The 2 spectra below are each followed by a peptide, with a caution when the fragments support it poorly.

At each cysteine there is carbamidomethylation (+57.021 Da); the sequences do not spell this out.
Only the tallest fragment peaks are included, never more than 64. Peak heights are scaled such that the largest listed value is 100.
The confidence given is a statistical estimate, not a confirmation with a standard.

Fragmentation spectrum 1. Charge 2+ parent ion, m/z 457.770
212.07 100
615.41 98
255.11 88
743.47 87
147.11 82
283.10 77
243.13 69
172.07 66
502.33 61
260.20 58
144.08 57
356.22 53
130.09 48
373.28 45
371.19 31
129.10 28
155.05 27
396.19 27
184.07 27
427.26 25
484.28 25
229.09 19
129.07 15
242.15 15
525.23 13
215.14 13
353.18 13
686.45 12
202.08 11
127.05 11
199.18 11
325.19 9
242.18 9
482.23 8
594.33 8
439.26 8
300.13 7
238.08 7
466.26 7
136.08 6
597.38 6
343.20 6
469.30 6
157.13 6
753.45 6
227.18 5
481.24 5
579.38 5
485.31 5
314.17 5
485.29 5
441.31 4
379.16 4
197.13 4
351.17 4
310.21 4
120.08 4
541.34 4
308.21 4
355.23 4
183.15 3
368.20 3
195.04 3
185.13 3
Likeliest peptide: (carb)-QGALELIK
How sure: toss-up
Also possible: none close
Measured neutral mass: 913.525 Da
Annotated peaks: {"129.07": "GA internal", "129.10": "y1-H2O", "130.09": "y1-NH3", "144.08": "a1", "147.11": "y1", "157.13": "AL-CO internal", "172.07": "b1", "185.13": "AL internal", "199.18": "LI-CO internal", "212.07": "b2-NH3", "215.14": "LE-CO internal", "227.18": "LI internal", "229.09": "b2", "242.15": "GAL internal", "243.13": "LE internal", "260.20": "y2", "283.10": "b3-NH3", "300.13": "b3", "308.21": "y5^2", "314.17": "ALE internal", "356.22": "LEL internal", "371.19": "GALE internal", "373.28": "y3", "396.19": "b4-NH3", "469.30": "LELI internal", "485.29": "y4-NH3", "502.33": "y4", "525.23": "b5-NH3", "615.41": "y5", "686.45": "y6", "743.47": "y7"}

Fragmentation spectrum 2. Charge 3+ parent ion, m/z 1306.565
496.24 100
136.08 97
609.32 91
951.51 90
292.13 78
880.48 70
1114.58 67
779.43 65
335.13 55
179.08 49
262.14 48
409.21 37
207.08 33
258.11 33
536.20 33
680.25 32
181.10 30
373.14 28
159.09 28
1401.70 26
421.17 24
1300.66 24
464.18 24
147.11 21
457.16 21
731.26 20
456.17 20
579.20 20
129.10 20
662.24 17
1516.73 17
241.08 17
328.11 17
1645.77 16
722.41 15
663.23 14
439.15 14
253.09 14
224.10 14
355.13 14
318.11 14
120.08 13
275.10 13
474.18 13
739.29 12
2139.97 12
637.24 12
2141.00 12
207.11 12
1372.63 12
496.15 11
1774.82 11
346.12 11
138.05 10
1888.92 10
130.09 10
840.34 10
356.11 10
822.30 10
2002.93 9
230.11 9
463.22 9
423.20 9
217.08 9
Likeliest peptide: (carb)-YQEDTCYGDAGSAFAVHDLEEDTWYATGILSFDK
How sure: toss-up
Also possible: none close
Measured neutral mass: 3916.673 Da
Annotated peaks: {"120.08": "imm(F)", "129.10": "y1-H2O", "130.09": "y1-NH3", "136.08": "imm(Y)", "147.11": "y1", "159.09": "imm(W)", "179.08": "a1", "207.08": "b1", "217.08": "DT internal", "230.11": "ATG internal", "253.09": "HD internal", "258.11": "QE internal", "262.14": "y2", "318.11": "b2-NH3", "328.11": "EDT-H2O internal", "335.13": "b2", "346.12": "EDT internal", "355.13": "QED-H2O internal", "373.14": "QED internal", "409.21": "y3", "423.20": "AVHD internal", "463.22": "LSFD internal", "464.18": "b3", "474.18": "QEDT internal", "496.15": "CYGD internal", "496.24": "y4", "579.20": "b4", "609.32": "y5", "662.24": "b5-H2O", "663.23": "b5-NH3", "680.25": "b5", "722.41": "y6", "779.43": "y7", "880.48": "y8", "951.51": "y9", "1114.58": "y10", "1300.66": "y11", "1401.70": "y12", "1516.73": "y13", "1645.77": "y14", "1774.82": "y15", "2002.93": "y17", "2139.97": "y18"}

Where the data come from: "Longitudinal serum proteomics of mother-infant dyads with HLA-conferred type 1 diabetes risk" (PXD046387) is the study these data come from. Sample: Homo sapiens. Serum proteomes were profiled longitudinally in mother-infant dyads with HLA-conferred type 1 diabetes susceptibility, where infants were weaned to extensively hydrolyzed or regular infant formula. Maternal samples were taken in pregnancy, at delivery and postpartum, and infant samples from cord blood onward, to study feeding effects, dyad correlations and perinatal and age-related changes. Serum diluted in 8 M urea, reduced (DTT), alkylated (IAA), trypsin digested, SepPak desalted; 500 ng on EASY-nLC 1200 with 40 cm C18 column, Q Exactive HF, data-dependent top-15 HCD. Digestion of the proteins employed trypsin. Fragmentation: HCD; instrument: Q Exactive HF.